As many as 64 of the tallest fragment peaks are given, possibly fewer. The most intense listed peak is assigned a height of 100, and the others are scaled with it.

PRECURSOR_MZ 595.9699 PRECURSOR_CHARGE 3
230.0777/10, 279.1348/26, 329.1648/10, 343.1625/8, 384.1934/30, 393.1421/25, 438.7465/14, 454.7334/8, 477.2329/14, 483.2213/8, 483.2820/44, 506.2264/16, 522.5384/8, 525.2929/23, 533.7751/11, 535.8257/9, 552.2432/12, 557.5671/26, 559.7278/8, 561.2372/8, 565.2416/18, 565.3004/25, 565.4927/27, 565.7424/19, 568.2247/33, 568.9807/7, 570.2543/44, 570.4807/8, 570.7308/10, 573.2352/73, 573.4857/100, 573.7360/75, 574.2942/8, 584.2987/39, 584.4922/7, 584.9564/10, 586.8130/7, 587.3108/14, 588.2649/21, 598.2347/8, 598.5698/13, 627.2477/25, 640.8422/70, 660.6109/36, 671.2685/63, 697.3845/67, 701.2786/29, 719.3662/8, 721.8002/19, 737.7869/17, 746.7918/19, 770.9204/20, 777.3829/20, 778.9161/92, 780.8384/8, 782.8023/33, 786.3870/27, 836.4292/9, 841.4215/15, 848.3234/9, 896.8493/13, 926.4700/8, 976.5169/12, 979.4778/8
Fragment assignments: 230.08 -> b2, 393.14 -> b3, 477.23 -> y9^2, 506.23 -> b4, 533.78 -> y10^2, 584.30 -> y11^2, 640.84 -> y12^2, 697.38 -> y13^2, 778.92 -> y14^2, 836.43 -> y15^2
First choice: NDYLLTLAAANAHQDR
Conf.: 90%
Alternatives: none
Formula: C76H120N24O26
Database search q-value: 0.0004
Source protein: F-BAR and double SH3 domains protein 2 (Fchsd2, Q3USJ8)
Taxon: Mus musculus
Neutral mass: 1784.888 Da
Residues the ladder does not order: A8-R16

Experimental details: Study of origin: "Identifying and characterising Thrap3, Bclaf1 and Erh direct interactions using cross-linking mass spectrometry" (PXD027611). The origin of the sample is Mus musculus. The sample: strain: mouse embryonic stem cells; material: nuclear extract; treatment: DSSO cross-linking; extract: anti-ARID1A immunoprecipitation, high-pH reversed-phase fractionated. Enzymatic digestion was performed using trypsin. Measured on Orbitrap Fusion Lumos (CID).